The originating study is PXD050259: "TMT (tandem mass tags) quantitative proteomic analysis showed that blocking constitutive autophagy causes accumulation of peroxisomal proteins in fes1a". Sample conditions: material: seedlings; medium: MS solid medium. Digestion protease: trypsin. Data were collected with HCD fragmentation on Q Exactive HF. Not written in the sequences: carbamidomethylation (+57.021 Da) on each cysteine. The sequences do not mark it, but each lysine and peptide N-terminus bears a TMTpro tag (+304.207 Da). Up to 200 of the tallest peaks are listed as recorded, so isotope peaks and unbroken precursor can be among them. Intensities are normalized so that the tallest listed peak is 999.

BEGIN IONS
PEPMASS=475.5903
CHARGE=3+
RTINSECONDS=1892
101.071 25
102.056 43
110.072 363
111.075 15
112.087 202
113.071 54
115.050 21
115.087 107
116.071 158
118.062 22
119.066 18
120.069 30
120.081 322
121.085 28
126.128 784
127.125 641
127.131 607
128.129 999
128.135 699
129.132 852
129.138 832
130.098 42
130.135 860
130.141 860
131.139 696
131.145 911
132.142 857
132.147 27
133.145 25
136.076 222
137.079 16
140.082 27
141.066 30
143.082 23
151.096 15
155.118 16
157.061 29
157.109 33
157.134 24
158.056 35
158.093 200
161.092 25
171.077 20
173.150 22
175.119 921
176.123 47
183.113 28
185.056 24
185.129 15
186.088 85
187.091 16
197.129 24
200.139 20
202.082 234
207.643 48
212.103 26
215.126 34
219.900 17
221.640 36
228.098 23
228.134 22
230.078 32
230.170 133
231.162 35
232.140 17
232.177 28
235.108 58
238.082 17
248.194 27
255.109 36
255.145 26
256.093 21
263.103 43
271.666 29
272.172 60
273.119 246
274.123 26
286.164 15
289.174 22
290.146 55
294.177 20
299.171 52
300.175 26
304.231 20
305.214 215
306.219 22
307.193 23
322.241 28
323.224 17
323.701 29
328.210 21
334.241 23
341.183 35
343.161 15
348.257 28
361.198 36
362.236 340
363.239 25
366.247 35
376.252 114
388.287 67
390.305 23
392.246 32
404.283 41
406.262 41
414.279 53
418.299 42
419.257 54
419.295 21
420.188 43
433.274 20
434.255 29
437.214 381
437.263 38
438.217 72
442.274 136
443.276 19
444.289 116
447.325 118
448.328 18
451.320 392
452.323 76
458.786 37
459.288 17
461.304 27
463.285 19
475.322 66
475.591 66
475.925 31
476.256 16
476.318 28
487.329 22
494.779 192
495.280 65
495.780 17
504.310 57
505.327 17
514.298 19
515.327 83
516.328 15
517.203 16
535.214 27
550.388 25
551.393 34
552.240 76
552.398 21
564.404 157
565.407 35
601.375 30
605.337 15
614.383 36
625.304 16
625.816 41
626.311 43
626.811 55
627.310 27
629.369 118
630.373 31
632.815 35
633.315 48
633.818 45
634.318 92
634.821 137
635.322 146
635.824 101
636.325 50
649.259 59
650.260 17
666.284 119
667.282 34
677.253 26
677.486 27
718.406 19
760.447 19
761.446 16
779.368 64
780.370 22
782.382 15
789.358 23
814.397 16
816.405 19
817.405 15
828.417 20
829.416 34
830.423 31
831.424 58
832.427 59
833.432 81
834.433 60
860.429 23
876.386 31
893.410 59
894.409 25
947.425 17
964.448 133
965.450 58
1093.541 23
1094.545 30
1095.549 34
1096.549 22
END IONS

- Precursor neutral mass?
  1423.749 Da; that is (m/z − 1.00728) times 3.

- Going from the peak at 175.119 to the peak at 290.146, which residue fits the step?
  The residue matching the gap of 115.027 is aspartate (D), residue mass 115.027.

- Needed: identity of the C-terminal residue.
  Arginine [R].

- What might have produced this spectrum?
  RANLNDFDR (almost certain)

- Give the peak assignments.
  reporter ion: 128.13
y1+: 175.12
reporter ion: 131.15
reporter ion: 130.14
reporter ion: 130.14
reporter ion: 132.14
reporter ion: 129.13
reporter ion: 129.14
reporter ion: 126.13
reporter ion: 128.14
reporter ion: 131.14
reporter ion: 127.13
reporter ion: 127.13
y3+: 437.21
immonium F: 120.08
y2-NH3+: 273.12
intact tag: 305.21
immonium R-NH3: 112.09
y1-NH3+: 158.09
b6++: 494.78
y8+: 964.45
y5+: 666.28
b3-NH3+: 629.37
b2-NH3+: 515.33
y4+: 552.24
y3+ isotope: 438.22
prec+++: 475.59
b6++ isotope: 495.28
y6+: 779.37
y7+: 893.41
y5-NH3+: 649.26
y8+ isotope: 965.45
y2+: 290.15
int ANL: 299.17
y1+ isotope: 176.12
y3-NH3+: 420.19
b5++: 437.26
b1++: 231.16
y5+ isotope: 667.28
y1-H2O+: 157.11
y7-NH3+: 876.39
prec+++ isotope: 475.93
b3-NH3+ isotope: 630.37
b3++: 323.70
immonium F isotope: 121.09
y4-NH3+: 535.21
reporter ion: 132.15
y2-NH3+ isotope: 274.12
y7+ isotope: 894.41
reporter ion: 133.15
intact tag isotope: 306.22
y6+ isotope: 780.37
y5-NH3+ isotope: 650.26
y8-NH3+: 947.43
b6++ 2nd isotope: 495.78
prec+++ 2nd isotope: 476.26
int LND: 343.16
b2-NH3+ isotope: 516.33

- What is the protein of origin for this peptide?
  Large ribosomal subunit protein eL14y (RPL14B, Q9T043), residues 99 to 107 (shared; other genes: 1).